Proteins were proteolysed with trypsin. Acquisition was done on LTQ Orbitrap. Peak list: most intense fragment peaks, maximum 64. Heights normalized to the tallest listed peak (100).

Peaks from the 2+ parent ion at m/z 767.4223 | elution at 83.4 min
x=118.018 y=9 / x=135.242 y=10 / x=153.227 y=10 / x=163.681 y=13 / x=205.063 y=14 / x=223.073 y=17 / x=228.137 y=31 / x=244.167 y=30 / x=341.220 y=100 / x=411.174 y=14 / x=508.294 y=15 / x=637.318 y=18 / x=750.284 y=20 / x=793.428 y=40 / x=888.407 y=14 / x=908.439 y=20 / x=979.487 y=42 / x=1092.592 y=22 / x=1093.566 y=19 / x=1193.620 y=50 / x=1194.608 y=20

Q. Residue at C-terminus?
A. R (arginine).

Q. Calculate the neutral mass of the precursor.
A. Neutral mass = 2 × (m/z − 1.00728) = 1532.830 Da.

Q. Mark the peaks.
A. 228.137 b3, 341.220 b4, 508.294 y4, 637.318 y5, 793.428 y7, 908.439 y8, 979.487 y9, 1193.620 y11

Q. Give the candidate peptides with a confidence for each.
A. GAVITLADGVEGYLR, firm, 99%

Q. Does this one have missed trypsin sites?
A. None.